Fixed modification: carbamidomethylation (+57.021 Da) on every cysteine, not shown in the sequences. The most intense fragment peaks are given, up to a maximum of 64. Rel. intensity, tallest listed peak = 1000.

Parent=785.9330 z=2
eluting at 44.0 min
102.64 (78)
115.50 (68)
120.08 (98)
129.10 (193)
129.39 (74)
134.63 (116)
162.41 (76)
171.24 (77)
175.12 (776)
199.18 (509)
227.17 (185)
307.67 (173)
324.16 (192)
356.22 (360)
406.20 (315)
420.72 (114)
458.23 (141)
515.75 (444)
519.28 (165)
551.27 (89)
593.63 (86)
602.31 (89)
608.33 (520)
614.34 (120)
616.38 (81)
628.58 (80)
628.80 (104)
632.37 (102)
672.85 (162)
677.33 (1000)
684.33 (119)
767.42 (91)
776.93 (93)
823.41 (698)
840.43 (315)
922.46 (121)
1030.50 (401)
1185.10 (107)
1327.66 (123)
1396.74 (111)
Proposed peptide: IIEYLVPERGPER
Posterior probability: 99%
Monoisotopic mass: 1569.8515 Da | Matched intensity: 56% | Backbone bonds with an ion: 8 of 12 | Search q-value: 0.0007 | Protein: Formimidoyltransferase-cyclodeaminase (FTCD, O95954) | Protein positions: 321-333 | Precursor neutral mass: 1569.851 Da | Order not shown by the fragments: P7-E8, G10-E12
Peak identities: 175.12 = y1, 199.18 = a2, 227.17 = b2, 356.22 = b3, 406.20 = int(IEY), 420.72 = y7^2, 458.23 = y4, 519.28 = b4, 608.33 = y10^2, 614.34 = y5, 632.37 = b5, 672.85 = y11^2, 776.93 = parent-H2O^2, 823.41 = y7-NH3, 840.43 = y7, 922.46 = y8-NH3, 1327.66 = y11-NH3, 1396.74 = b12

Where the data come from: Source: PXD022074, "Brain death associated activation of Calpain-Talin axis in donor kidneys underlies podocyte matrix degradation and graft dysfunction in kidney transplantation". Sample from Homo sapiens. Sample conditions: run type: fraction series; material: kidney cortex biopsy, pooled; fraction: gel slice 12. The digest was prepared with trypsin. Instrument used: Q Exactive HF.